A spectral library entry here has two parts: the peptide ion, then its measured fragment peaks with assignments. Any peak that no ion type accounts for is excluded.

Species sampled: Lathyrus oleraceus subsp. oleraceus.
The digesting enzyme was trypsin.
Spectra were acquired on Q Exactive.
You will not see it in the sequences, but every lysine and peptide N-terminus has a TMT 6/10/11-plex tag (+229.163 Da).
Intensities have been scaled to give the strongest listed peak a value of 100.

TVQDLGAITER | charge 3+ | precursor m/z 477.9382
> peak 158.092 8 = y1-NH3
> peak 175.119 32 = y1
> peak 203.103 9 = internal TE-CO
> peak 230.170 27 = whole tag
> peak 231.097 11 = internal TE
> peak 242.150 4 = internal LGA
> peak 303.222 9 = a1
> peak 304.162 6 = y2
> peak 331.217 47 = b1
> peak 388.183 6 = y3-NH3
> peak 402.291 10 = a2
> peak 405.209 29 = y3
> peak 412.276 5 = b2-H2O
> peak 430.286 48 = b2
> peak 518.293 19 = y4
> peak 530.350 7 = a3
> peak 558.345 21 = b3
> peak 589.331 6 = y5
> peak 646.352 47 = y6
> peak 656.349 4 = b4-NH3
> peak 673.372 100 = b4
Chance of being right: 99%

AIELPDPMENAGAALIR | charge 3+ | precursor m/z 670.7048
> peak 158.092 4 = y1-NH3
> peak 175.119 18 = y1
> peak 200.103 7 = internal AGA
> peak 213.087 20 = internal PD
> peak 229.101 10 = internal PM
> peak 230.170 16 = whole tag
> peak 271.177 6 = y2-NH3
> peak 273.212 8 = a1
> peak 288.203 4 = y2
> peak 301.207 25 = b1
> peak 313.187 4 = internal GAAL
> peak 358.143 8 = internal PME
> peak 384.261 4 = y3-NH3
> peak 386.296 8 = a2
> peak 401.288 5 = y3
> peak 414.291 25 = b2
> peak 472.324 7 = y4
> peak 515.339 14 = a3
> peak 543.334 100 = b3
> peak 600.383 31 = y6
> peak 628.424 9 = a4
> peak 656.418 60 = b4
> peak 785.463 27 = y8
> peak 850.485 4 = b6-H2O
> peak 868.498 74 = b6
> peak 896.496 4 = y9-H2O
> peak 897.483 9 = y9-NH3
> peak 914.505 28 = y9
> peak 1045.546 13 = y10
> peak 1142.601 14 = y11
Chance of being right: 99%